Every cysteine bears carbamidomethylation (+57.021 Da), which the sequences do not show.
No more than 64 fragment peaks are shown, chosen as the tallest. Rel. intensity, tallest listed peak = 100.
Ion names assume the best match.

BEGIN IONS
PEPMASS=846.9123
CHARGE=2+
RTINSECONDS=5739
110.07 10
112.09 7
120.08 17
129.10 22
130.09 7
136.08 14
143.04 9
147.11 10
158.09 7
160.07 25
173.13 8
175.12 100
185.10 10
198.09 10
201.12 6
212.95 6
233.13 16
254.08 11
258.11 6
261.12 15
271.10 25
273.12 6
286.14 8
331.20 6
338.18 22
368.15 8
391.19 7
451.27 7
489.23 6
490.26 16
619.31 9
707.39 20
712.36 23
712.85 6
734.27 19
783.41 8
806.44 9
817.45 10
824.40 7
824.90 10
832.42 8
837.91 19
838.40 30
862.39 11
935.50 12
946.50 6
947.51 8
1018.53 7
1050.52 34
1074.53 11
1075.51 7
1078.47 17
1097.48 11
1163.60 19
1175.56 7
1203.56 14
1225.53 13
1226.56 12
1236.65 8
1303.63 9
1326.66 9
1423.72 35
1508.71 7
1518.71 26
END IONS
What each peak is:
y1 175.12
y3 391.19
y4 490.26
y5 619.31
y7 862.39
y9 1078.47
y10 1225.53
y13 1508.71
b1 185.10
b9 1074.53
b10 1203.56
b13 1518.71
y1-17 158.09
y2-17 273.12
b3-17 338.18
b4-17 451.27
a10 1175.56
prec-18^2 837.91
prec-17^2 838.40
imm R-17 112.09
imm F 120.08
Shortlist:
1. (+27.99)-RIGIFSENEEVTDR (prob. 0.90)
Mods: formylation on the N-terminus; Molecular formula: C71H113N21O27; Mass error: -0.8 ppm; Backbone bonds with an ion: 8 of 13; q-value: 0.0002; Order taken from the database: I2-I4, S6-E7, N8-E9, T12-D13

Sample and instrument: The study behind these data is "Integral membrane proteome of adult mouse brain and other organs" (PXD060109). The material is from Mus musculus. Sample conditions: genotype: wild type; material: skeletal muscle; extract: integral membrane fraction (carbonate-extracted); time: adult. Digest: trypsin.